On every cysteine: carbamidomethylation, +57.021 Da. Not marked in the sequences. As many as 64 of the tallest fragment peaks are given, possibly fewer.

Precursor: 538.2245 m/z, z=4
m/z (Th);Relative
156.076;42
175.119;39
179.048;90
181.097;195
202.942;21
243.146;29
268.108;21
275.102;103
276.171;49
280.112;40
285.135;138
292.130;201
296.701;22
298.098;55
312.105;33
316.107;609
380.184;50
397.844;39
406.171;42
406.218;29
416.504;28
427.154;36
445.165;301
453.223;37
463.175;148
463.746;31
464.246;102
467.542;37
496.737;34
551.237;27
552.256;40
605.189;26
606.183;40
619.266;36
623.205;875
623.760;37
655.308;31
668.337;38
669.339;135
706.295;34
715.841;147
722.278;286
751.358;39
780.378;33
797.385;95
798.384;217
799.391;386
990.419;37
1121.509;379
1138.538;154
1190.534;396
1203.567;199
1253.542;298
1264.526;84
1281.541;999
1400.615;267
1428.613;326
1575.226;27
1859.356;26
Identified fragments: y1 179.05, y2 316.11, y3 463.18, y4 623.21, y4²⁺ 312.11, y5 722.28, b2 292.13, b3 406.17, b7²⁺ 453.22, b8²⁺ 496.74, b9 1121.51, b10 1281.54, b11 1428.61, y2-H2O 298.10, y3-H2O 445.17, b2-NH3 275.10, b6-NH3 751.36, b9-H2O²⁺ 552.26, b11-NH3²⁺ 706.30, a10 1253.54, a11 1400.62, int(NK) 243.15, int(FH) 285.14
Leading candidate: YQNKPHHSECFVCFHC [0.99]
Modifications: only the fixed ones
Chemical formula: C93H128N28O26S3
Precursor error: -1.3 ppm
Bond coverage: 11 of 15
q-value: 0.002
Protein match: LIM zinc-binding domain-containing protein (NEMVEDRAFT_v1g127058, A7SQ31)
Protein positions: 3-18
Taxon: Nematostella vectensis
Specificity: one end was not made by the enzyme
Order not shown by the fragments: Y1-Q2, K4-H7

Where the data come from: Species of origin: Nematostella vectensis. Peptides were generated by digestion with trypsin. The mass spectrometer was Q Exactive. These are deconvoluted peaks, so an ion of higher charge, the precursor included, can appear at its 1+ m/z.